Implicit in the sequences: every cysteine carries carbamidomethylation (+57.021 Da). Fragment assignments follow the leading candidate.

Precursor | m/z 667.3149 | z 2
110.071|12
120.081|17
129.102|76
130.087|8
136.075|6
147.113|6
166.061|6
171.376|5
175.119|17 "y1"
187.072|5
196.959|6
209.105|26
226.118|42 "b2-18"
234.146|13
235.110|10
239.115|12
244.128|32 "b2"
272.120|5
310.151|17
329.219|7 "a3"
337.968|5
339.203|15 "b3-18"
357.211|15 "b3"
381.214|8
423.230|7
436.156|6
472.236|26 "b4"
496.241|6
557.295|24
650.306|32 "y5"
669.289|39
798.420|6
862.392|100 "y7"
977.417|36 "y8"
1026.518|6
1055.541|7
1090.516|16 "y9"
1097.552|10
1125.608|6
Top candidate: DKLDPDMALCR [almost certain]
Modifications: only the fixed ones; Chemical formula: C54H92N16O19S2; Intensity explained: 48%; Bonds covered: 5 of 10; Protein match: Procollagen-lysine,2-oxoglutarate 5-dioxygenase 2 (PLOD2, O00469); Position in protein: 485-495; Protein's organism: Homo sapiens; Observed mass: 1332.615 Da; Order not shown by the fragments: D1-K2, P5-D6, M7-C10

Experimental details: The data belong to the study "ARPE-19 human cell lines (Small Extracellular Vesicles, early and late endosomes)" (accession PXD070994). Sample: Homo sapiens. The study asks how LAMP2A, whose levels decline with aging, affects endosomal maturation, the protein content of endosomes and the exosome pathway in retinal pigment epithelial cells. Wild-type and knockout ARPE-19 cells were compared by label-free proteomics of small extracellular vesicles, early endosomes and late endosomes. Sample conditions: strain: ARPE-19; material: late endosomes; genotype: wild type. Enzyme used for proteolysis: trypsin. Acquisition was done on Q Exactive HF.